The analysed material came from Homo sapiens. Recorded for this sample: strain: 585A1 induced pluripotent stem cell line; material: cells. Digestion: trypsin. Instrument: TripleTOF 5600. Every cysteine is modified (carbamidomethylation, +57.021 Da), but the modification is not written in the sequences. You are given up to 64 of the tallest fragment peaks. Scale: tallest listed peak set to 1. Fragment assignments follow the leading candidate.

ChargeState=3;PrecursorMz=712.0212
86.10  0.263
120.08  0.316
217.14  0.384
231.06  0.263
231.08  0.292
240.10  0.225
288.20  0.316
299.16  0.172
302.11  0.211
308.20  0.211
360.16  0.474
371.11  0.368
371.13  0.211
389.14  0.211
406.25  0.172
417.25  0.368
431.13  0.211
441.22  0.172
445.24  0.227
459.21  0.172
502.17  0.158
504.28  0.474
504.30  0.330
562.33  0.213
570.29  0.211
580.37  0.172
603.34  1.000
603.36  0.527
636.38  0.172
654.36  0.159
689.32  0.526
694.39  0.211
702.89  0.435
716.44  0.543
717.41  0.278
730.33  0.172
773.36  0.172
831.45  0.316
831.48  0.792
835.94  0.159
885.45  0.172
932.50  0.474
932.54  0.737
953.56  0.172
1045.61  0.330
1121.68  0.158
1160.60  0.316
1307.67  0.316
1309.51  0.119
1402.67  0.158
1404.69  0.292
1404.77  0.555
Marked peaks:
ion	m/z
y2	288.20
y3	417.25
y4	504.28
y5	603.34
y7	831.45
y8	932.50
y10	1160.60
y11	1307.67
b2	231.06
b4-H2O	371.11
internal PLPFD	570.29
imm. L/I	86.10
Likeliest peptide: DDASMPLPFDLTDIVSELR (confidence 99%)
PTMs: none; Elemental formula: C93H148N22O33S; Precursor error: +5.5 ppm; Matched intensity: 29%; Bond coverage: 9 of 18; Source protein: Alpha-ketoglutarate-dependent dioxygenase FTO (FTO, Q9C0B1); Protein's organism: Homo sapiens